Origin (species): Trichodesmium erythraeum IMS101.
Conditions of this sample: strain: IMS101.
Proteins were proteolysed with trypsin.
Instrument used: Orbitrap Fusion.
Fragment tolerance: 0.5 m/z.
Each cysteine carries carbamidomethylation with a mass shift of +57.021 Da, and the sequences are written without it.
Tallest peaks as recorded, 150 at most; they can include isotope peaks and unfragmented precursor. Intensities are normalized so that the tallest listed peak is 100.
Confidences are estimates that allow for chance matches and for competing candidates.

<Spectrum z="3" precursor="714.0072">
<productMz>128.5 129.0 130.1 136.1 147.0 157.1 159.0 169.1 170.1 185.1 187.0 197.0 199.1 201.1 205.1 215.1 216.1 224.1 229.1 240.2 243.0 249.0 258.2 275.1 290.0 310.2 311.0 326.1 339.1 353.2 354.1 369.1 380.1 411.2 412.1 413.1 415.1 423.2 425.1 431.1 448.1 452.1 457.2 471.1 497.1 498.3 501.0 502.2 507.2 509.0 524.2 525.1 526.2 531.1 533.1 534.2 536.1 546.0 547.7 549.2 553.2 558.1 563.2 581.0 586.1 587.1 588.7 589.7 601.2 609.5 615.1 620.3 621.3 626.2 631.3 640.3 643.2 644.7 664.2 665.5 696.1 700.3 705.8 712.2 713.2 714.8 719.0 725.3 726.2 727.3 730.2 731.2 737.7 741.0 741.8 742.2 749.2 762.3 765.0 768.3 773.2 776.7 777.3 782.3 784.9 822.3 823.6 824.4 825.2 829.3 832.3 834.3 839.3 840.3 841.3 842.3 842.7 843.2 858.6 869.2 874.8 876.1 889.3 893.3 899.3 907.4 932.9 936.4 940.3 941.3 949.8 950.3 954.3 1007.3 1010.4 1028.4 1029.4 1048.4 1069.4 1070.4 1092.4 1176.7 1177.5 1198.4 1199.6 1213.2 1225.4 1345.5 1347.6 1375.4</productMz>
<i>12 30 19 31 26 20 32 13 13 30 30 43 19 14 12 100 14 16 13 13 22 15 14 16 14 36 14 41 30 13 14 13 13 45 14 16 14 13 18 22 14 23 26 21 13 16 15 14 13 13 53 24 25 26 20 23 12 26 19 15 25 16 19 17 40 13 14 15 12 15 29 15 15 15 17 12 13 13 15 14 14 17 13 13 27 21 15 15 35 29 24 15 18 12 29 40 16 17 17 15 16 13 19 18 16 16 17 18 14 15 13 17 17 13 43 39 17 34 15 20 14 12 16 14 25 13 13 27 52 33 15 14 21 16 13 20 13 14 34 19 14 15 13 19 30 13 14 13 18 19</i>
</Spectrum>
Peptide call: EITLSNHFEDIDSDLTYK (0.99)
Monoisotopic mass: 2139.0008 Da
Matched intensity: 24%
Backbone bonds with an ion: 13 of 17
Source protein: Peptidase-like (Tery_2814, Q110T4)
Species: Trichodesmium erythraeum
Neutral mass: 2139.000 Da
Order not fixed by the main ion series: E1-I2, T3-L4, S5-N6, S13-D14
What each peak is: 147.0: y(1), 310.2: y(2), 411.2: y(3), 524.2: y(4), 726.2: y(6), 841.3: y(7), 954.3: y(8), 1069.4: y(9), 1198.4: y(10), 1345.5: y(11), 741.8: y(12)++, 243.0: b(2), 457.2: b(4), 536.1: b(9)++, 129.0: y(1)-H2O, 326.1: b(3)-H2O, 640.3: b(6)-H2O, 777.3: b(7)-H2O, 215.1: a(2), 526.2: b(5)-H2O or y(9)-H2O++, 136.1: immonium Y, 412.1: y(3) iso1, 525.1: y(4) iso1, 1070.4: y(9) iso1